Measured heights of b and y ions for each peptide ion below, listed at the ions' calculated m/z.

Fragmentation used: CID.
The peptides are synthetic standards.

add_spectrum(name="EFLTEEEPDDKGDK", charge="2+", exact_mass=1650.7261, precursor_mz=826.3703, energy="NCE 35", moz=[277.118, 319.161, 390.202, 447.256, 491.250, 562.283, 581.249, 620.293, 631.773, 677.310, 688.315, 695.804, 749.335, 753.318, 761.849, 774.363, 878.378, 903.405, 1032.448, 1090.458, 1161.491, 1205.484, 1262.538, 1333.579, 1375.622, 1390.601, 1505.628], h=[9, 9, 3, 26, 7, 19, 3, 10, 34, 5, 29, 2, 9, 7, 22, 100, 19, 38, 43, 3, 34, 10, 36, 3, 5, 3, 14], assignment=["b2", "y3", "b3", "y4", "b4", "y5", "y10^2", "b5", "y11^2", "y6", "y12^2", "b12^2", "b6", "b13^2", "y13^2", "y7", "b7", "y8", "y9", "b9", "y10", "b10", "y11", "b11", "y12", "b12", "b13"])

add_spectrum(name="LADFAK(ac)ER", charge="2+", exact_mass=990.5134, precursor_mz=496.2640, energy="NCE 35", moz=[175.119, 185.128, 300.155, 304.162, 346.690, 404.203, 439.722, 447.224, 474.267, 518.261, 545.304, 688.366, 692.373, 807.400, 817.409, 878.437], h=[4, 23, 23, 14, 1, 14, 3, 13, 39, 15, 51, 8, 32, 100, 4, 11], assignment=["y1", "b2", "b3", "y2", "y5^2", "y6^2", "y7^2", "b4", "y3", "b5", "y4", "b6", "y5", "y6", "b7", "y7"])

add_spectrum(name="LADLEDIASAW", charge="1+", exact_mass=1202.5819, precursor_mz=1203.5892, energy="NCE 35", moz=[542.282, 657.309, 770.393, 841.430, 928.462, 999.499], h=[4, 13, 24, 33, 29, 100], assignment=["b5", "b6", "b7", "b8", "b9", "b10"])

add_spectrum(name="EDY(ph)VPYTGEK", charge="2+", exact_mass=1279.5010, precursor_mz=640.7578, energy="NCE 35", moz=[333.177, 434.225, 488.106, 587.175, 597.288, 694.341, 793.409, 1036.439], h=[3, 5, 2, 7, 2, 100, 4, 2], assignment=["y3", "y4", "b3", "b4", "y5", "y6", "y7", "y8"])

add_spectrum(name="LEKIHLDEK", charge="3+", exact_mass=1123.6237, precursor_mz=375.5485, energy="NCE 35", moz=[147.113, 242.660, 243.134, 252.637, 276.155, 311.190, 321.166, 367.732, 391.182, 425.245, 441.756, 484.313, 489.766, 504.266, 506.277, 621.372, 641.325, 754.409], h=[4, 1, 14, 3, 38, 8, 2, 5, 4, 100, 50, 5, 14, 10, 36, 3, 4, 3], assignment=["y1", "b4^2", "b2", "y4^2", "y2", "b5^2", "y5^2", "b6^2", "y3", "b7^2", "y7^2", "b4", "b8^2", "y4", "y8^2", "b5", "y5", "y6"])

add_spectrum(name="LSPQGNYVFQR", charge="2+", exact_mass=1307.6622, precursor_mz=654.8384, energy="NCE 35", moz=[426.235, 450.246, 549.314, 554.780, 598.296, 712.378, 826.421, 859.431, 883.442, 1108.553], h=[1, 4, 3, 100, 4, 2, 2, 1, 9, 2], assignment=["b4", "y3", "y4", "y9^2", "y10^2", "y5", "y6", "b8", "y7", "y9"])

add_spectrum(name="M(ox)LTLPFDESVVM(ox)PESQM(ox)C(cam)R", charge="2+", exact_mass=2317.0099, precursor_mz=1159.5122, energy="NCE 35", moz=[475.258, 482.185, 634.775, 697.276, 719.380, 826.318, 834.407, 873.860, 922.387, 923.371, 963.449, 978.929, 1029.453, 1050.481, 1070.406, 1149.550, 1169.475, 1248.618, 1268.543, 1355.575, 1395.653, 1484.618, 1599.645, 1621.749, 1843.766, 1956.850], h=[3, 1, 2, 7, 2, 5, 6, 1, 29, 100, 3, 12, 2, 3, 57, 1, 15, 11, 7, 13, 24, 11, 5, 3, 49, 5], assignment=["b4", "y3", "y10^2", "y5", "b6", "y6", "b7", "y14^2", "y15^2", "y7", "b8", "y16^2", "y17^2", "b9", "y8", "b10", "y9", "b11", "y10", "y11", "b12", "y12", "y13", "b14", "y15", "y16"])

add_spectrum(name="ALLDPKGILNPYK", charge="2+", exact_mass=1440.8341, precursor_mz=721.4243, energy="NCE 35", moz=[298.213, 310.176, 407.229, 413.239, 466.782, 510.292, 515.308, 518.313, 521.272, 566.840, 572.822, 629.364, 634.356, 638.387, 648.372, 685.906, 695.409, 747.440, 804.461, 808.493, 921.577, 932.556, 1029.609, 1035.620, 1132.672, 1144.636, 1257.720, 1295.736], h=[2, 3, 20, 16, 4, 2, 80, 3, 8, 2, 8, 20, 8, 2, 2, 6, 2, 3, 28, 6, 8, 4, 100, 29, 1, 11, 4, 4], assignment=["b3", "y2", "y3", "b4", "y8^2", "b5", "y9^2", "b10^2", "y4", "b11^2", "y10^2", "y11^2", "y5", "b6", "b12^2", "y12^2", "b7", "y6", "y7", "b8", "b9", "y8", "y9", "b10", "b11", "y10", "y11", "b12"])

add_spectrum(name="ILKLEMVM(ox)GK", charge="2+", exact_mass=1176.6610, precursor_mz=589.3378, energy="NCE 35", moz=[204.134, 227.175, 351.170, 355.270, 414.257, 450.238, 468.354, 476.254, 487.774, 516.285, 532.796, 581.279, 597.397, 710.321, 728.438, 823.405, 827.506, 951.500, 974.541, 1031.563, 1064.584], h=[2, 3, 5, 6, 2, 10, 20, 100, 1, 2, 20, 40, 3, 32, 4, 50, 5, 21, 3, 3, 1], assignment=["y2", "b2", "y3", "b3", "b7^2", "y4", "b4", "y8^2", "b8^2", "b9^2", "y9^2", "y5", "b5", "y6", "b6", "y7", "b7", "y8", "b8", "b9", "y9"])

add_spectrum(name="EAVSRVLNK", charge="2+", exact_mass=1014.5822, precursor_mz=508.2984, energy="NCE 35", moz=[201.087, 261.156, 358.724, 374.240, 408.259, 443.777, 473.308, 543.289, 629.409, 642.357, 716.441, 755.441, 815.510, 869.484], h=[27, 45, 9, 18, 73, 100, 18, 18, 9, 27, 73, 91, 36, 73], assignment=["b2", "y2", "y6^2", "y3", "y7^2", "y8^2", "y4", "b5", "y5", "b6", "y6", "b7", "y7", "b8"])

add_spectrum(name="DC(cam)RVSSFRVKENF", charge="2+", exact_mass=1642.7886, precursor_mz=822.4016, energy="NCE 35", moz=[618.266, 682.841, 684.873, 739.862, 764.888, 792.436, 1212.637], h=[2, 4, 1, 4, 100, 2, 1], assignment=["b5", "b11^2", "y11^2", "b12^2", "y12^2", "y6", "y10"])